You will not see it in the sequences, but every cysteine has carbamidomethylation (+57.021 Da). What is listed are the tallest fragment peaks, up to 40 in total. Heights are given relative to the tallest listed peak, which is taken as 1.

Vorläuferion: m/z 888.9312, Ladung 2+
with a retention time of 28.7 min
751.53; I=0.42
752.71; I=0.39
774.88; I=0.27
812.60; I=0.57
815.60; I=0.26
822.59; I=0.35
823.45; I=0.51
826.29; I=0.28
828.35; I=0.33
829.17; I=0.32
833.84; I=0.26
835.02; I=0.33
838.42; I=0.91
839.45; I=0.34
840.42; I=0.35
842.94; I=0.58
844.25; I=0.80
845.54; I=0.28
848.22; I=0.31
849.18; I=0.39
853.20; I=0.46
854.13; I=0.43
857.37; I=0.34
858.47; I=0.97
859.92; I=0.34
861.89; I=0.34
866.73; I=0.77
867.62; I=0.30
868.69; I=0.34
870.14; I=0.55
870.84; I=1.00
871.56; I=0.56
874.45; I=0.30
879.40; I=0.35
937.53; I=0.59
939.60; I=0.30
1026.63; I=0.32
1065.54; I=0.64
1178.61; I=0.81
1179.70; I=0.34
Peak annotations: 838.42: y7, 937.53: y8 +V, 1065.54: y9 +Q, 1178.61: y10 +L, 774.88: y14 2+, 939.60: b9, 1026.63: b10 +S, 839.45: y7 iso1, 1179.70: y10 iso1
What it could be:
  NNVTAVLQVSDAM[Oxidation]ENR: 90%
Elemental formula: C71H121N23O28S; Theoretical neutral mass: 1775.8472 Da; Matched intensity: 25%; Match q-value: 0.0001; Residues the ladder does not order: V3-V6, D11-R16

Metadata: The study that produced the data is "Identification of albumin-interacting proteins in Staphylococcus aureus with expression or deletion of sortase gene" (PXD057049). The biological material was derived from Staphylococcus aureus. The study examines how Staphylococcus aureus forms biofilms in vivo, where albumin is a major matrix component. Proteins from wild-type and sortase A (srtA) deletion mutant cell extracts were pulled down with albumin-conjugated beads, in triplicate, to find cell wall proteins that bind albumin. The sample: genotype: srtA deletion; treatment: albumin bait; extract: albumin pull-down. The digest was prepared with trypsin. Fragmentation was carried out by CID, with LTQ Orbitrap Elite as the instrument. Fragment m/z values are accurate only to about 0.5.